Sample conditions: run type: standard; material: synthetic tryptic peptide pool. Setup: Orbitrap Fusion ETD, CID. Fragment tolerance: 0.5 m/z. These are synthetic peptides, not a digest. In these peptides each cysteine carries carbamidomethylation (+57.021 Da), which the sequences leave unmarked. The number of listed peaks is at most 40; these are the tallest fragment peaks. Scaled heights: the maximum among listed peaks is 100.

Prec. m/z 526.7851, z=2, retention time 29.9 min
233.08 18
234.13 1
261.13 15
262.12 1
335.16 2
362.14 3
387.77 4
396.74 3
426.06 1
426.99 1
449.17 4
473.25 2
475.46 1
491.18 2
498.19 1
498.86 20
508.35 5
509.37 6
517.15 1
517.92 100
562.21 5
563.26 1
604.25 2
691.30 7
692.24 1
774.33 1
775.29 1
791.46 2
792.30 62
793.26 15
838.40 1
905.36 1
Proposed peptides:
* FLTELNSTK	0.99
Chemical formula: C47H77N11O16
Explained intensity: 83%
Backbone bonds with an ion: 5 of 8
Cleavage: one end was not made by the enzyme
Order not shown by the fragments: F1-L2, S7-K9
Fragment assignments: 233.08 = a2+ | 261.13 = b2+ | 335.16 = y3+ | 362.14 = b3+ | 387.77 = y7-H2O++ | 396.74 = y7++ | 449.17 = y4+ | 491.18 = b4+ | 517.92 = precursor-H2O++ | 562.21 = y5+ | 563.26 = y5+ iso1 | 604.25 = b5+ | 691.30 = y6+ | 692.24 = y6+ iso1 | 792.30 = y7+ | 793.26 = y7+ iso1